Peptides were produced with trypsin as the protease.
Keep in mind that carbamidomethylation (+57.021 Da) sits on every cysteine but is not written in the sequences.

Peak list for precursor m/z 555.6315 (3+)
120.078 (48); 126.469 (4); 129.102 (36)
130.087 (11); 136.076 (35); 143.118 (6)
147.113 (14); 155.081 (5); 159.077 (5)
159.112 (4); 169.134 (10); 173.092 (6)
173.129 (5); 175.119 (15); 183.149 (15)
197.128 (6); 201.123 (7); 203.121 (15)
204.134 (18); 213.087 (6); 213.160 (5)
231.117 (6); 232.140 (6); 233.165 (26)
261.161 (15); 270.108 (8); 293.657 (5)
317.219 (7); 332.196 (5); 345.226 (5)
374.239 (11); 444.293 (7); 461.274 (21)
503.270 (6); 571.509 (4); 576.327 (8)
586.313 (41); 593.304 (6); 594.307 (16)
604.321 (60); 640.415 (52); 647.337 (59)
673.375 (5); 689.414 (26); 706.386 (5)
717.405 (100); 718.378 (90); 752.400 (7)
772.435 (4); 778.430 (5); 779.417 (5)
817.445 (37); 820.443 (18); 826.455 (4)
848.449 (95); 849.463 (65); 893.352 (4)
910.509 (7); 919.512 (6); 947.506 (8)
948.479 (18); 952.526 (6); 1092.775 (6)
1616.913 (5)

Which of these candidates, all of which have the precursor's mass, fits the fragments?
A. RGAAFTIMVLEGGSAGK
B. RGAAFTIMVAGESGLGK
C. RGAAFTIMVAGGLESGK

B
Count the b and y ions that match: 10 for A, 15 for B and 11 for C.

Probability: 0.99
Explained peaks: 129.102 [y1-H2O]; 130.087 [y1-NH3]; 147.113 [y1]; 159.112 [y3++]; 203.121 [MV-CO internal]; 204.134 [y2]; 231.117 [MV internal]; 293.657 [b6-H2O++]; 317.219 [y3]; 374.239 [y4]; 461.274 [y5]; 503.270 [b5]; 576.327 [a6]; 586.313 [b6-H2O]; 594.307 [b12-NH3++]; 604.321 [b6]; 647.337 [y7]; 689.414 [a7]; 717.405 [b7]; 718.378 [y8]; 817.445 [y9]; 848.449 [b8]; 947.506 [b9]; 948.479 [y10]